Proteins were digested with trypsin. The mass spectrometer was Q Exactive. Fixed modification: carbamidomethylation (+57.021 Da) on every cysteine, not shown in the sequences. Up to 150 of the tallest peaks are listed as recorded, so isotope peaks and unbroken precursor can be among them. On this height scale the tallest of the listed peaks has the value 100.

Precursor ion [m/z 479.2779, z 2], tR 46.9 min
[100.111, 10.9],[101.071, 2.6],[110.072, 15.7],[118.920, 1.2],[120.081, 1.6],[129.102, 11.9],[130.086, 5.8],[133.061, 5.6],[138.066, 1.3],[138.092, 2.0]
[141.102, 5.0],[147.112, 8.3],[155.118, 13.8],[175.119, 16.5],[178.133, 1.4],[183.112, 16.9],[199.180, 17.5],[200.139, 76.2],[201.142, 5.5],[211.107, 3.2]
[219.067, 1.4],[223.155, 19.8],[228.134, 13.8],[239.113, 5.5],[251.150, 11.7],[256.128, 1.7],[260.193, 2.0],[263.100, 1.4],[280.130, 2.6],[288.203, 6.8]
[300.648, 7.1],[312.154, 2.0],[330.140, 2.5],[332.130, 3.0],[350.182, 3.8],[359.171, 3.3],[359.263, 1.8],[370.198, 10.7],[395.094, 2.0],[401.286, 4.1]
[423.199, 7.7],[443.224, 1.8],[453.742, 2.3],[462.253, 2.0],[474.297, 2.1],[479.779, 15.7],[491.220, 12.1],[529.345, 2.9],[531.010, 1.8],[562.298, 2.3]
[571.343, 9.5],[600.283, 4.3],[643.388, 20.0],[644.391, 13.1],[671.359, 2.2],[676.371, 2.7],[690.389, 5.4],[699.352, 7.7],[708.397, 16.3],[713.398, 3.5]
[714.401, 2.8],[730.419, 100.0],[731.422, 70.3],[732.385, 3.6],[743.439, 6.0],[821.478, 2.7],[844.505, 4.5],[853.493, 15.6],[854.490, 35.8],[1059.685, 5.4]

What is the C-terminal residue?
It is arginine (R).

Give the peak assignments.
y6 = 730.419, a2 = 200.139, y6 iso1 = 731.422, y5 = 643.388, y1 = 175.119, b2 = 228.134, y5 iso1 = 644.391, y2 = 288.203, a2 iso1 = 201.142, y3 = 401.286, y6-NH3 = 713.398, b2-NH3 = 211.107, y4 = 529.345, y6-NH3 iso1 = 714.401, immonium Q = 101.071, int(SNQ) = 330.140, int(LSNQ) = 443.224

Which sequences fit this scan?
NLSNQIIR
Assignment confidence: 0.99

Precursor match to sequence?
Since the calculated m/z is 479.2774, the error works out to +1.0 ppm.

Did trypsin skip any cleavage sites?
Count: 0.